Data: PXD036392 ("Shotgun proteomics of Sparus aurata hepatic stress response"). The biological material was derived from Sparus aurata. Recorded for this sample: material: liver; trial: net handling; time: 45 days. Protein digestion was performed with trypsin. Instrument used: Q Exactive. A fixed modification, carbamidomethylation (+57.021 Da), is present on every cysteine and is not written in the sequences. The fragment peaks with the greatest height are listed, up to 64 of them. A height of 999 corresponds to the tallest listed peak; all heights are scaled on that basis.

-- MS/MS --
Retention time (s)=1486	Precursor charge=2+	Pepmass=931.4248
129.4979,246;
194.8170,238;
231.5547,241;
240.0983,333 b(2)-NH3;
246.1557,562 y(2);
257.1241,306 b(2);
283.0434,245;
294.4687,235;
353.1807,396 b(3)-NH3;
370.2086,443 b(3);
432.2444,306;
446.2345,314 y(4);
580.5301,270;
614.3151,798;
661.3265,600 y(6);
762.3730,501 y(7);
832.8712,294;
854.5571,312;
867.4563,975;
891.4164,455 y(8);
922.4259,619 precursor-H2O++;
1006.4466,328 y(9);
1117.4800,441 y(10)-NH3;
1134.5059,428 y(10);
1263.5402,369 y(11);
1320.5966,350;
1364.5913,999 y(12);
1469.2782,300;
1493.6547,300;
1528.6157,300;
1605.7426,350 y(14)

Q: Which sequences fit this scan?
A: QQLQTEQDETSQAEAR
Assignment confidence: probable